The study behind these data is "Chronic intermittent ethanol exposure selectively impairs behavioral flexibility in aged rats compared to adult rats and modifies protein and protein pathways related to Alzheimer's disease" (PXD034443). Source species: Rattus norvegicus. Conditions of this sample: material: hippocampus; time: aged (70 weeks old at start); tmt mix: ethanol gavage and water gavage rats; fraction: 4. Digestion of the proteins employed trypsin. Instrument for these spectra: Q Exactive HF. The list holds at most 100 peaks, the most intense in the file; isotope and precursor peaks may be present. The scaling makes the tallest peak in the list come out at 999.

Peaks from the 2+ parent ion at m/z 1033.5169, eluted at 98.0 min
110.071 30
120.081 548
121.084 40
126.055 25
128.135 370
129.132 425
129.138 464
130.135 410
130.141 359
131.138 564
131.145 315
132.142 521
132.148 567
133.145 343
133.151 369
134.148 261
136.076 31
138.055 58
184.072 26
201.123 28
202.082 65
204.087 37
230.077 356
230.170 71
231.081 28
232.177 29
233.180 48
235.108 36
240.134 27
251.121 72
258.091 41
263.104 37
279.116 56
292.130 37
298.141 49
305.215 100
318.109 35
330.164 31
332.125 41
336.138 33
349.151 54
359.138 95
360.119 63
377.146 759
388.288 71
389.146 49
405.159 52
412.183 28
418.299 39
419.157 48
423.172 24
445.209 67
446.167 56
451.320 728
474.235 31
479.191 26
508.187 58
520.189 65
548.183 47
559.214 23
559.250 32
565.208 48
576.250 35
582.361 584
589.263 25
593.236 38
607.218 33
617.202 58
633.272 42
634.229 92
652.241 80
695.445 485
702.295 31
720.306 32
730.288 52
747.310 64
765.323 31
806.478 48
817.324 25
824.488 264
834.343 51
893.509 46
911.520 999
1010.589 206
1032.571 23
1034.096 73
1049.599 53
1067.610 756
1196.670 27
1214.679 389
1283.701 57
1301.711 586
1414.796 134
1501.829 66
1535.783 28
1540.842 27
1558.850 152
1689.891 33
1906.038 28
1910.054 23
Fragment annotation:
- 451.320: y1 +K(+304.21)
- 582.361: y2 +M
- 695.445: y3 +L
- 824.488: y4 +E
- 911.520: y5 +S
- 1010.589: y6 +V
- 1067.610: y7 +G
- 1214.679: y8 +F
- 1301.711: y9 +S
- 1414.796: y10 +L
- 1501.829: y11 +S
- 1558.850: y12 +G
- 1689.891: y13 +M
- 230.077: b2 +ND
- 377.146: b3 +F
- 508.187: b4 +M
- 565.208: b5 +G
- 652.241: b6 +S
- 765.323: b7 +L
- 806.478: y4-H2O
- 893.509: y5-H2O
- 1049.599: y7-H2O
- 1196.670: y8-H2O
- 1283.701: y9-H2O
- 1540.842: y12-H2O
- 359.138: b3-H2O
- 360.119: b3-NH3
- 548.183: b5-NH3
- 634.229: b6-H2O
- 747.310: b7-H2O
- 834.343: b8-H2O
- 202.082: a2
- 349.151: a3
- 201.123: int SL
- 235.108: int SF
- 251.121: int FM-CO
- 263.104: int DF
- 279.116: int FM
- 292.130: int SFG
- 330.164: int SEL
- 336.138: int FMG
- 423.172: int FMGS
- 120.081: F immonium
- 305.215: tag ion
- 128.135: tag reporter
- 129.132: tag reporter
- 129.138: tag reporter
- 130.135: tag reporter
- 130.141: tag reporter
- 131.138: tag reporter
- 131.145: tag reporter
- 132.142: tag reporter
- 132.148: tag reporter
- 133.145: tag reporter
- 133.151: tag reporter
- 134.148: tag reporter
- 121.084: F immonium isotope
- 231.081: b2 isotope
Peptide matches:
- NDFMGSLSFGVSELMK(+304.21)	very high, 99%
PTMs: a TMTpro tag on K16; Molecular formula: C85[13C]7H145N19[15N]2O28S2; Precursor error: +0.4 ppm; Share of listed intensity explained: 89%; Bond coverage: 14 of 15; Precursor neutral mass: 2065.019 Da; Residues whose order the peaks leave open: N1-D2